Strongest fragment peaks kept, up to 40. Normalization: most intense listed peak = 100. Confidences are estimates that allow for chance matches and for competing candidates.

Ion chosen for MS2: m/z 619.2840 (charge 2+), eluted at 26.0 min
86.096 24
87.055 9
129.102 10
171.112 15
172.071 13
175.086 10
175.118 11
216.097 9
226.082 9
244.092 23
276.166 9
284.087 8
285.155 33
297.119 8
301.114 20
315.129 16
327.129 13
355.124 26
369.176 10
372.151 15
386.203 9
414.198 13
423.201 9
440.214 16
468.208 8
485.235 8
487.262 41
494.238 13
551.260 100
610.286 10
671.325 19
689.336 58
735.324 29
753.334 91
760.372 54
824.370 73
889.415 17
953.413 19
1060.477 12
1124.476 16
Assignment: LGNEAW(+15.99)GAM(+15.99)TR
How sure: medium, 75%
Interpreted peaks: immonium L/I (86.096); immonium N (87.055); b2 (171.112); GN internal (172.071); y1 (175.118); NE-CO internal (216.097); NE-H2O internal (226.082); NE internal (244.092); y2 (276.166); b3 (285.155); NEA-H2O internal (297.119); GNE internal (301.114); NEA internal (315.129); GNEA internal (372.151); a4 (386.203); b4 (414.198); y3 (423.201); b5-NH3 (468.208); b5 (485.235); y5-CH4SO (487.262); y4 (494.238); y5 (551.260); y6-CH4SO (689.336); y6-H2O (735.324); y6 (753.334); y7-CH4SO (760.372); y7 (824.370); y8-CH4SO (889.415); y8 (953.413); y10-CH4SO (1060.477); y10 (1124.476)

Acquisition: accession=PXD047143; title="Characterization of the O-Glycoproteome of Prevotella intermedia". The sample was taken from Prevotella intermedia ATCC 25611 = DSM 20706. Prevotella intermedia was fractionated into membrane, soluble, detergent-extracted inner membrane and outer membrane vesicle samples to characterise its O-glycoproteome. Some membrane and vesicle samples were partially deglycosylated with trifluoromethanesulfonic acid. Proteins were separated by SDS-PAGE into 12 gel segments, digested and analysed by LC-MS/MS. Recorded for this sample: strain: ATCC 25611. Protease: trypsin. Tandem mass spectra were obtained on Orbitrap Fusion Lumos.